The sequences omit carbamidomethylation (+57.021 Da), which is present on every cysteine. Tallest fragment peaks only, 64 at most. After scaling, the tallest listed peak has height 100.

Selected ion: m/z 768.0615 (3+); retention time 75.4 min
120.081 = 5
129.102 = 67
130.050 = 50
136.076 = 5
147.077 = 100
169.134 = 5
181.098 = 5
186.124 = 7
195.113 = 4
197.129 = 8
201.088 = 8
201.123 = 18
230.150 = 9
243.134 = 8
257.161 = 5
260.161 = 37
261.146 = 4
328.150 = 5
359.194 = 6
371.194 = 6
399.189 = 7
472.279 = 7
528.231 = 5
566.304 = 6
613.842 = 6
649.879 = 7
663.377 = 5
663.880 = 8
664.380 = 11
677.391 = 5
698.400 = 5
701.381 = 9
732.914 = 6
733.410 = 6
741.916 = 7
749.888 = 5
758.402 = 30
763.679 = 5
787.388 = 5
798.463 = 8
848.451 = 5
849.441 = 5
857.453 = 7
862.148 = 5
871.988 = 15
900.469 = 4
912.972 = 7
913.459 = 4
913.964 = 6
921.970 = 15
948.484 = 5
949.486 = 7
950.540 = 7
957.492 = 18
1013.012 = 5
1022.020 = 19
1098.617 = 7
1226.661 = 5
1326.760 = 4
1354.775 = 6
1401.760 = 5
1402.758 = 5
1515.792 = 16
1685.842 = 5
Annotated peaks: y1-NH3 130.050; y1 147.077; int. EA 201.088; int. TV 201.123; b2 230.150; y2-NH3 243.134; y2 260.161; int. PTE 328.150; b3 359.194; y3-H2O 371.194; int. PTEA 399.189; b4 472.279; int. PTEAE 528.231; b13++ 701.381; b14-NH3++ 749.888; b14++ 758.402; y7 787.388; b16-H2O++ 848.451; b16++ 857.453; b17-H2O++ 912.972; b17-NH3++ 913.459; b17-NH3++ isotope 913.964; b17++ 921.970; b18-H2O++ 948.484; b18++ 957.492; b19-H2O++ 1013.012; b19++ 1022.020; b13 1401.760; b13 isotope 1402.758; b14 1515.792
Assignment: TKELGTVMRSLGQNPTEAELQ - 99%
Calculated mass: 2301.1635 Da
Precursor error: -0.3 ppm
Bond coverage: 10 of 20
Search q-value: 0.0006
Measured neutral mass: 2301.163 Da
Cleavage: one end was not made by the enzyme

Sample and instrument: Species of origin: Trichoplusia ni. Conditions of this sample: strain: High Five cells; material: purified recombinant human UBR4/KCMF1/CALM1 complex with copurified insect proteins; extract: HisTrap affinity and size-exclusion purification. Proteins were digested with Asp-N. These are HCD spectra acquired on Orbitrap Exploris 480.